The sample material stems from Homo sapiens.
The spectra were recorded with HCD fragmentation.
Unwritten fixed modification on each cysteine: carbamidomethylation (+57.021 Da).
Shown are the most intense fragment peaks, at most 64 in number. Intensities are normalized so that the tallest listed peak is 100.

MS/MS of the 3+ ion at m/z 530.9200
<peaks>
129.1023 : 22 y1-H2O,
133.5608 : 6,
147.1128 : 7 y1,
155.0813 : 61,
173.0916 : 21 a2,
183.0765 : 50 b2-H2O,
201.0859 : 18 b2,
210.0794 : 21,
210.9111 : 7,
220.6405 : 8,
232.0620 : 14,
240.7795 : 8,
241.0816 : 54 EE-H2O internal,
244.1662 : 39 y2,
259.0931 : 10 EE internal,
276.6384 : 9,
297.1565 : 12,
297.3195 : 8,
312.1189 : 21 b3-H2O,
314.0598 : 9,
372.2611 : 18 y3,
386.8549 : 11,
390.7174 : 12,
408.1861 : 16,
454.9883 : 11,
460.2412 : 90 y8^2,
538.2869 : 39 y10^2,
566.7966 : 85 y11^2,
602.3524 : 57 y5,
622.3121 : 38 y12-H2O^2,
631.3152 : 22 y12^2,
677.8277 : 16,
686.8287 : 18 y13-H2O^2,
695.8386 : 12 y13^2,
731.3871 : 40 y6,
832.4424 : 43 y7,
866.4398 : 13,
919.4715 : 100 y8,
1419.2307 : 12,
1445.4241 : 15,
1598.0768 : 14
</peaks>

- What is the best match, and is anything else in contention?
  EAEEGGVSTETEKPK [99%]

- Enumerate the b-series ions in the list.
  b2.

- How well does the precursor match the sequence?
  That is an error of -2.4 ppm, since the calculated m/z is 530.9213.

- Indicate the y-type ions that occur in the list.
  y1, y2, y3, y5, y6, y7, y8, y10, y11, y12 and y13.

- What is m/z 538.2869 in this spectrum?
  That's y10^2 at m/z 538.2869, in other words the last 10 residues (GVSTETEKPK), charge 2+.